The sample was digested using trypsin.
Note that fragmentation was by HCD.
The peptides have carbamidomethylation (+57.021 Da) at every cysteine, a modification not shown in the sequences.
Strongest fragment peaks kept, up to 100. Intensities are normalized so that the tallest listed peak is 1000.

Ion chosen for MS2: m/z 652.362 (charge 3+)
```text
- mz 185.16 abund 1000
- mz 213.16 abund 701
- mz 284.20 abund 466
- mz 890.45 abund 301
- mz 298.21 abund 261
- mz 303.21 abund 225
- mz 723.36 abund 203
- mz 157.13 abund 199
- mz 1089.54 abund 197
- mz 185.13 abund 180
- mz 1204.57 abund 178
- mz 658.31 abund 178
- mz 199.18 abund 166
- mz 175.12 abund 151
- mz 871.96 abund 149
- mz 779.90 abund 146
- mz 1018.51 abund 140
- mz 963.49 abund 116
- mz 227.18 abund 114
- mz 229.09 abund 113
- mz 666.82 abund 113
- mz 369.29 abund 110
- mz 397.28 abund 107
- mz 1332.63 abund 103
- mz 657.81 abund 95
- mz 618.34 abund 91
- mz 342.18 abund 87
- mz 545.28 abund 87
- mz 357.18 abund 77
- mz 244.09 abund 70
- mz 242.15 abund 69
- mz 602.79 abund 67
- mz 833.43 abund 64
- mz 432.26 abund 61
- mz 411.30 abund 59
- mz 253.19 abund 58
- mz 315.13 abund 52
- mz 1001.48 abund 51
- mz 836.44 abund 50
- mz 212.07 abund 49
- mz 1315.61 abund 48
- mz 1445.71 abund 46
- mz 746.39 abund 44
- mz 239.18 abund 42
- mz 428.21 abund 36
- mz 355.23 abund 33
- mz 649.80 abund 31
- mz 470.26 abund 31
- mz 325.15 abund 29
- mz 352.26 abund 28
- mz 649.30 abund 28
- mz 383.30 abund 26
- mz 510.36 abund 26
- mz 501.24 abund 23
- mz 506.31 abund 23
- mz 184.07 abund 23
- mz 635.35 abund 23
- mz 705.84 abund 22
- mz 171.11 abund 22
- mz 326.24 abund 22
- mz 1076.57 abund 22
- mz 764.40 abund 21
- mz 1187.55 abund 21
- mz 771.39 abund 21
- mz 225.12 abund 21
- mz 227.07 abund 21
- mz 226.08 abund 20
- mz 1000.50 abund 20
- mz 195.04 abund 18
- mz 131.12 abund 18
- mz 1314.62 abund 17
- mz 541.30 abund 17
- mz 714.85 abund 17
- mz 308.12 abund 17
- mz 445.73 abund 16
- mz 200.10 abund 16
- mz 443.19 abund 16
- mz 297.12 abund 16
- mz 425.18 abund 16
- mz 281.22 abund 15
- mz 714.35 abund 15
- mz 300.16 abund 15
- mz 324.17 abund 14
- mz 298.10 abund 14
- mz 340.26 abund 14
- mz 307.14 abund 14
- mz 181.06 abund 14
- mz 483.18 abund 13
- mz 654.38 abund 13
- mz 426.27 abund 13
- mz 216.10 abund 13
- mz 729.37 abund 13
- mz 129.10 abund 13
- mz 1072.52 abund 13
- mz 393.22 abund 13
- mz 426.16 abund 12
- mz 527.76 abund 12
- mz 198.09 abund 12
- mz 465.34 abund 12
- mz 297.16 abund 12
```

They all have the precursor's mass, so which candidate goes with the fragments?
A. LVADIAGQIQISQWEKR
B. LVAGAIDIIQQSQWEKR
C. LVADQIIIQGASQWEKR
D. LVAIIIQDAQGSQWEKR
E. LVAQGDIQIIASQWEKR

Candidate D, LVAIIIQDAQGSQWEKR. Matches among the b and y ions: 10 for A, 12 for B, 12 for C, 24 for D and 10 for E.

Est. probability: 0.99
Ion assignments:
mz,ion
157.13,AI-CO internal
171.11,VA internal
175.12,y1
185.13,AI internal
185.16,a2
198.09,SQ-H2O internal
199.18,II-CO internal
200.10,AQ internal
213.16,b2
216.10,SQ internal
227.18,II internal
242.15,IQ internal
244.09,QD internal
284.20,b3
298.21,AII internal
303.21,y2
315.13,QDA internal
340.26,III internal
355.23,IIQ internal
357.18,IQD internal
369.29,a4
397.28,b4
411.30,AIII internal
428.21,IQDA internal
432.26,y3
443.19,QDAQ internal
445.73,y7++
470.26,IIQD internal
501.24,y8-NH3++
510.36,b5
545.28,y9++
602.79,y10++
618.34,y4
657.81,y11-H2O++
658.31,y11-NH3++
666.82,y11++
714.35,y12-H2O++
714.85,y12-NH3++
723.36,y12++
729.37,y5-NH3
746.39,y5
771.39,y13-NH3++
779.90,y13++
833.43,y6
836.44,y14++
871.96,y15++
890.45,y7
1000.50,y8-H2O
1001.48,y8-NH3
1018.51,y8
1072.52,y9-NH3
1089.54,y9
1187.55,y10-NH3
1204.57,y10
1314.62,y11-H2O
1315.61,y11-NH3
1332.63,y11
1445.71,y12